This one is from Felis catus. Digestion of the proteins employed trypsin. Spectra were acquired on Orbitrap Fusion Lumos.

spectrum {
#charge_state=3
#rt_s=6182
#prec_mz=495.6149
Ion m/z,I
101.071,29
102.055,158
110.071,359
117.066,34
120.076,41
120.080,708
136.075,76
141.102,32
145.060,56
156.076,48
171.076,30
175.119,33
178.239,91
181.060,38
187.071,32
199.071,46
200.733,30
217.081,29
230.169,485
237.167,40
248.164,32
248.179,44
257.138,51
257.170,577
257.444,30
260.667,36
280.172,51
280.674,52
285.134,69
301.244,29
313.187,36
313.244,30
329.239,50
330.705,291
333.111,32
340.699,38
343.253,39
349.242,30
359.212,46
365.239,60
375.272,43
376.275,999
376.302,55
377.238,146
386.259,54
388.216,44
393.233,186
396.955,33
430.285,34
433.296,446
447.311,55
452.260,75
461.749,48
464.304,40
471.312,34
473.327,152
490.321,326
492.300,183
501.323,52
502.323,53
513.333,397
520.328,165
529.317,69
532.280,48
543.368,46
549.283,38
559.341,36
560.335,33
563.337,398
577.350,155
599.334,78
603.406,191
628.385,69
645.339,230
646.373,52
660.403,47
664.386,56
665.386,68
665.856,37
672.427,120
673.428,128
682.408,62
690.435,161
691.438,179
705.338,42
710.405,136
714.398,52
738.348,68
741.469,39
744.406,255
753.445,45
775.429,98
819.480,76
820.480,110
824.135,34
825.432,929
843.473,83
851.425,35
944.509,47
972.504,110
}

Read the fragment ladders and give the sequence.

The precursor m/z of 495.6149 at charge 3+ translates to a neutral mass of 1483.823 Da.

Start at 19.018 (water plus a proton) and follow the y series from the C-terminus:
y1 376.275: +357.257 = K(+229.16)
y2 513.333: +137.058 = H
y3 660.403: +147.070 = F
y4 775.429: +115.026 = D
Delta (MH+ - last y): 709.40 = an unresolved gap

b fragments, read from the N-terminus, starting with one proton (1.007):
b1 393.233: +392.226 = Y with the terminal +229.16
b2 492.300: +99.067 = V
b3 563.337: +71.037 = A
b4 710.405: +147.068 = F
b5 825.432: +115.027 = D
b6 972.504: +147.072 = F
Between the last b ion and the whole peptide (MH+ - H2O): 494.32 = a gap (could be H + K(+229.16), in either order)

Match: (+229.16)-YVAFDFHK(+229.16), calculated mass 1483.823 Da.

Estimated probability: 99%
Identified fragments: y1 +K(+229.16) = 376.275, y2 +H = 513.333, y2++ = 257.170, y3 +F = 660.403, y3++ = 330.705, y4 +D = 775.429, y4++ = 388.216, y5++ +F = 461.749, b1 +(+229.16)-Y = 393.233, b2 +V = 492.300, b3 +A = 563.337, b4 +F = 710.405, b5 +D = 825.432, b6 +F = 972.504, a1 = 365.239, a2 = 464.304, a4 = 682.408, a6 = 944.509, internal FH-CO = 257.138, internal FH = 285.134, H immonium = 110.071, F immonium = 120.080, Y immonium = 136.075, intact tag = 230.169